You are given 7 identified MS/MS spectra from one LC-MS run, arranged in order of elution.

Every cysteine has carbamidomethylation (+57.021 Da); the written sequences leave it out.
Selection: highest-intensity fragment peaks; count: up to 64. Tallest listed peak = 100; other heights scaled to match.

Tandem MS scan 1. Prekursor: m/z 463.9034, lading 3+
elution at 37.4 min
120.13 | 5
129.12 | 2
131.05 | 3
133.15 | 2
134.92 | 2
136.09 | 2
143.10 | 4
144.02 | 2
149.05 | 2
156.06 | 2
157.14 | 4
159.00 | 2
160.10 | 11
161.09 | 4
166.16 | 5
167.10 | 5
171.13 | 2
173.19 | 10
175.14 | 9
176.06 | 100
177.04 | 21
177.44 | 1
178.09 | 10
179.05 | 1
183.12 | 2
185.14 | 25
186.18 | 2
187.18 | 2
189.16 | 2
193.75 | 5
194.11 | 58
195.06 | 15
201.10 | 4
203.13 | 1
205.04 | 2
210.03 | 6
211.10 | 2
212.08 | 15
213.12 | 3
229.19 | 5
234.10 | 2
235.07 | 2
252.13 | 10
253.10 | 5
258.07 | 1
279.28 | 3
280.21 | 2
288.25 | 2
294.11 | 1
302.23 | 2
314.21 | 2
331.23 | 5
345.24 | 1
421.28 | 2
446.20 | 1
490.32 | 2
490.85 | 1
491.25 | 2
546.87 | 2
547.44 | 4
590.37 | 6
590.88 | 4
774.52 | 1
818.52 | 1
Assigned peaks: 175.14 is y1 +R | 331.23 is y2 +R | 166.16 is y2++ | 546.87 is y9++ | 590.37 is y10++ +S
Matches:
* LPSLTSSEEDRR	0.90
Modifications: none

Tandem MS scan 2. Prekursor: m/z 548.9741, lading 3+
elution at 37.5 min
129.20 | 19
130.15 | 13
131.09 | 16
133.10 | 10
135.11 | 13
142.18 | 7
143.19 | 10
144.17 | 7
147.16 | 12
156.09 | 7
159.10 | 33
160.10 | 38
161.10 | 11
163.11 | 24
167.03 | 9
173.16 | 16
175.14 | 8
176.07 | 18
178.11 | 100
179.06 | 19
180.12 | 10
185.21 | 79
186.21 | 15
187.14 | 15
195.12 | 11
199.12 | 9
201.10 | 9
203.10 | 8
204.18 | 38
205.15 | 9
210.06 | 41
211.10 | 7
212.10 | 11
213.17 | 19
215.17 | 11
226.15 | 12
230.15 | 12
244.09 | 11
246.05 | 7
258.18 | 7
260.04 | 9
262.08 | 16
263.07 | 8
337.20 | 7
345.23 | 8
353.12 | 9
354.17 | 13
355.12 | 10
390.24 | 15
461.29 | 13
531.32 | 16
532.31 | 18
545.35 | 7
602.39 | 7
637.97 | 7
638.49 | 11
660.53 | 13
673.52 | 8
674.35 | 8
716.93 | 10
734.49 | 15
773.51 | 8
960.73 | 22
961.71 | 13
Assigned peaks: 147.16 is y1 +K | 204.18 is y2 +G | 390.24 is y3 +W | 461.29 is y4 +A | 532.31 is y5 +A | 660.53 is y6 +K | 602.39 is y11++ | 637.97 is y12++ +A | 673.52 is y13++ +A | 716.93 is y14++ +S | 773.51 is y15++ +L | 213.17 is b2 +VL | 187.14 is y2-NH3 | 185.21 is a2 | 159.10 is imm. W
Matches:
* VLSAADKSNVKAAWGK	0.99
Modifications: none

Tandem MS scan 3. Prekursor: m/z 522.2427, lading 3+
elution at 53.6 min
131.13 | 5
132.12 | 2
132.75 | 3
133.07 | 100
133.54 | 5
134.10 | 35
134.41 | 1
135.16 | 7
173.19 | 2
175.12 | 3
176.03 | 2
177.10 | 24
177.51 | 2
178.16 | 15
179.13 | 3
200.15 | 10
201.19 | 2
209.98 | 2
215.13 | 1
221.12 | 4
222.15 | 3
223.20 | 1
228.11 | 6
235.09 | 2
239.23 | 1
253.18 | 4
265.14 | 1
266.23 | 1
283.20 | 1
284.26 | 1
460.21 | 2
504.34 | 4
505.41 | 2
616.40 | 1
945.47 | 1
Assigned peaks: 175.12 is y1 +R
Matches:
* RSNM(+15.99)DLNVNNESR	0.90
Modifications: oxidation on M4

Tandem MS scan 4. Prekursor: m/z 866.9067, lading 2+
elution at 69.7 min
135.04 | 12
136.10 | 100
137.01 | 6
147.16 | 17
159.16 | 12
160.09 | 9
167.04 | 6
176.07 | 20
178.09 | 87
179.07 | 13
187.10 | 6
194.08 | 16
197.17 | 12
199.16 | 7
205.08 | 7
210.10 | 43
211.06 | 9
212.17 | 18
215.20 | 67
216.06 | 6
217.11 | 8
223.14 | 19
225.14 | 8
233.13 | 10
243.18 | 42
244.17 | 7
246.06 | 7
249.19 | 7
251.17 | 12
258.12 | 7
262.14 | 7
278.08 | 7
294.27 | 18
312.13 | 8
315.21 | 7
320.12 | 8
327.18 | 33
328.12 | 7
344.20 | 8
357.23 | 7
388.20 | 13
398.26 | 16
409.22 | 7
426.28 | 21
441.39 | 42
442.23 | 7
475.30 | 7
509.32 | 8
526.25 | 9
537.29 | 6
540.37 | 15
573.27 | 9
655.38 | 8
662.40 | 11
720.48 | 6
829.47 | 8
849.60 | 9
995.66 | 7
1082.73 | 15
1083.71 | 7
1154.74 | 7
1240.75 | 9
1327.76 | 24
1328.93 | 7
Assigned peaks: 147.16 is y1 +K | 294.27 is y2 +F | 441.39 is y3 +F | 540.37 is y4 +V | 655.38 is y5 +D | 995.66 is y8 +EPN | 1082.73 is y9 +S | 1240.75 is y11 +SA | 1327.76 is y12 +S | 243.18 is b2 +EL | 225.14 is b2-H2O | 388.20 is b3-H2O | 475.30 is b4-H2O | 720.48 is b7-H2O | 215.20 is a2 | 136.10 is imm. Y | 442.23 is y3 iso1 | 1083.71 is y9 iso1 | 1328.93 is y12 iso1
Matches:
* ELYSSASEPNDVFFK	0.99
Modifications: none

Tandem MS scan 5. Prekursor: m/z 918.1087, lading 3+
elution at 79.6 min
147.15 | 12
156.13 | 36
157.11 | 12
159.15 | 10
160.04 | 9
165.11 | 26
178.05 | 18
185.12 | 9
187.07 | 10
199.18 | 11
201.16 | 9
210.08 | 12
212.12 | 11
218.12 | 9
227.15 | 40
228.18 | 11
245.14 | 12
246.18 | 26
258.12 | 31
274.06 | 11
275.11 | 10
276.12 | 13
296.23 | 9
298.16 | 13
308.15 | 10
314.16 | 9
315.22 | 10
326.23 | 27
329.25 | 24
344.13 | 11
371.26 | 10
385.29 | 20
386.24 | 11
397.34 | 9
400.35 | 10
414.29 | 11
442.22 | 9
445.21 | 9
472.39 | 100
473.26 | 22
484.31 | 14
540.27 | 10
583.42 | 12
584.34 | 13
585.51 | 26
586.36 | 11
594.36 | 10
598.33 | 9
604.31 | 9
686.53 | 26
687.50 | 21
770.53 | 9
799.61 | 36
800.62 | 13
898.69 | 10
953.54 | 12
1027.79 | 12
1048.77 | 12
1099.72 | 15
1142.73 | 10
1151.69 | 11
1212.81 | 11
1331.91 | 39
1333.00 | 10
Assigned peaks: 147.15 is y1 +K | 246.18 is y2 +V | 472.39 is y4 +PE | 585.51 is y5 +L | 686.53 is y6 +T | 799.61 is y7 +L | 400.35 is y7++ | 898.69 is y8 +V | 1027.79 is y9 +E | 1142.73 is y10 +D | 1212.81 is y22++ | 258.12 is b3 +AAD | 329.25 is b4 +A | 442.22 is b5 +L | 1151.69 is b12 | 414.29 is a5 | 473.26 is y4 iso1 | 586.36 is y5 iso1 | 800.62 is y7 iso1
Matches:
* AADALSALHGDEQDSEDEVLTLPEVK	0.99
Modifications: none

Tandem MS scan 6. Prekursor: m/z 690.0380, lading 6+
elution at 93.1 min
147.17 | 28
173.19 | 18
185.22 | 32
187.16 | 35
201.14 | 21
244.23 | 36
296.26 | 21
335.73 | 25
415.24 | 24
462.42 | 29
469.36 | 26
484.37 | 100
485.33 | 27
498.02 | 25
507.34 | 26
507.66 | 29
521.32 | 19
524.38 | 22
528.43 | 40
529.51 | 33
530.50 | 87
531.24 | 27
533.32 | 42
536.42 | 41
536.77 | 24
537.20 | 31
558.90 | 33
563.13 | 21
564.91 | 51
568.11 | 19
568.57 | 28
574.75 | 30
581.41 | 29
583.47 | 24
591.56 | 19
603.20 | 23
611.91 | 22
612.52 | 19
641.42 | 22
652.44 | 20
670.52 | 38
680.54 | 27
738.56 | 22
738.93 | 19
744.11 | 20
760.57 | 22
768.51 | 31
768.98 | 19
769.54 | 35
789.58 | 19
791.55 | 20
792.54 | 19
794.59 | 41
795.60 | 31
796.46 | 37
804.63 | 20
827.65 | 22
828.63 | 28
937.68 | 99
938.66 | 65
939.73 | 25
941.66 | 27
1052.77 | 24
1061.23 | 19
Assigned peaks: 147.17 is y1 +K | 462.42 is y4 +SLD | 533.32 is y5 +A | 670.52 is y6 +H | 769.54 is y7 +V | 937.68 is y9 +PA | 469.36 is y9++ | 768.51 is y21+++ | 185.22 is b3++ +LRV | 484.37 is b4 +D | 581.41 is b5 +P | 680.54 is b6 +V | 794.59 is b7 +N | 941.66 is b8 +F | 760.57 is b13++ | 485.33 is b4 iso1 | 938.66 is y9 iso1
Matches:
* LRVDPVNFKLLSHSLLVTLACHHPSDFTPAVHASLDK	0.90
Modifications: only the fixed ones

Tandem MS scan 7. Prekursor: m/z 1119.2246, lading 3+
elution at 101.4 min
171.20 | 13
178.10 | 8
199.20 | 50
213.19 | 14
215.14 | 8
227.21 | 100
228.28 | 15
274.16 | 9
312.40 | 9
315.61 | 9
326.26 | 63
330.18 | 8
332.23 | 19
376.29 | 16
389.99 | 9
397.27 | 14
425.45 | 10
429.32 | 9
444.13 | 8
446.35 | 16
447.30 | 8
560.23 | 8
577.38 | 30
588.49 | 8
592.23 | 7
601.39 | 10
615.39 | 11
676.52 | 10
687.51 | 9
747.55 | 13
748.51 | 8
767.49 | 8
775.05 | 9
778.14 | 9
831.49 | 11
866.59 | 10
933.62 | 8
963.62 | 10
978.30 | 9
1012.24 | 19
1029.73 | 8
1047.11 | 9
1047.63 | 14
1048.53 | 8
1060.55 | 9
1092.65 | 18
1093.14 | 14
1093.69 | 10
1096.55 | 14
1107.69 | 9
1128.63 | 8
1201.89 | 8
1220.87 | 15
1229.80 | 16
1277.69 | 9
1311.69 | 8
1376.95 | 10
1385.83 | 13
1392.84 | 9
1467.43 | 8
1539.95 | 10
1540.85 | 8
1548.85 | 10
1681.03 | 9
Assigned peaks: 332.23 is y3 +NAK | 446.35 is y4 +N | 577.38 is y5 +M | 676.52 is y6 +V | 747.55 is y7 +A | 933.62 is y9 +AD | 1107.69 is y11 +SS | 1220.87 is y12 +L | 1392.84 is y14 +GD | 1539.95 is y15 +F | 1128.63 is y20++ | 227.21 is b2 +LL | 326.26 is b3 +V | 425.45 is b4 +V | 588.49 is b5 +Y | 1047.11 is b27+++ | 429.32 is y4-NH3 | 1385.83 is b11-H2O | 199.20 is a2 | 748.51 is y7 iso1 | 1540.85 is y15 iso1
Matches:
* LLVVYPWTQRFFEHFGDLSSADAVMNNAK	0.99
Modifications: none

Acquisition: The digestion used trypsin. Fragmentation: HCD. Fragment masses are of low resolution, good to about 0.5 m/z.